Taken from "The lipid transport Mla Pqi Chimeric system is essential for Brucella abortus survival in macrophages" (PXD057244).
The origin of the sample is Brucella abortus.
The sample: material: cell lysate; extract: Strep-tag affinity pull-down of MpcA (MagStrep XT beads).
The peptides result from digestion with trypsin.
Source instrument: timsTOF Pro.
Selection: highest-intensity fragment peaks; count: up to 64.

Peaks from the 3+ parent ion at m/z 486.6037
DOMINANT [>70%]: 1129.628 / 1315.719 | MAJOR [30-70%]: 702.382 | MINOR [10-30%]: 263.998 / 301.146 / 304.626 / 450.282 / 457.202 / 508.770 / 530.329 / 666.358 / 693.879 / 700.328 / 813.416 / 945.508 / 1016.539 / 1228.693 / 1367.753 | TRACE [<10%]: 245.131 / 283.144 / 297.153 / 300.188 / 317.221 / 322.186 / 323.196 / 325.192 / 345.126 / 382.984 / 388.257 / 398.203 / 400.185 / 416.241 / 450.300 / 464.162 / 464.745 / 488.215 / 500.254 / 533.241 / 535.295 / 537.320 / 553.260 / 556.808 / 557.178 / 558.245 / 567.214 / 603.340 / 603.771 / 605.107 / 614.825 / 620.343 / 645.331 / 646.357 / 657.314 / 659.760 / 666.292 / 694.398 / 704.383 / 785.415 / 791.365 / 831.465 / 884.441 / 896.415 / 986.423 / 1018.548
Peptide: AASVLADKGDAAAAVK
ID confidence: 99%
Modifications: none; Molecular formula: C62H108N18O22; Monoisotopic mass: 1456.7886 Da; Error: +0.5 ppm; Bonds covered: 11 of 15; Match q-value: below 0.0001; Protein: Ancillary SecYEG translocon subunit (BruAb1_0400, Q57EY7); Location: 100-115; Species: Brucella abortus; Neutral mass: 1456.789 Da
Assignments:
300.188 y3-NH3
317.221 y3
388.257 y4
464.745 b10(2+)
500.254 b11(2+)
508.770 y11(2+)
530.329 y6
556.808 y12-NH3(2+)
693.879 y15(2+)
702.382 y8
945.508 y10
1016.539 y11
1129.628 y12
1228.693 y13
1315.719 y14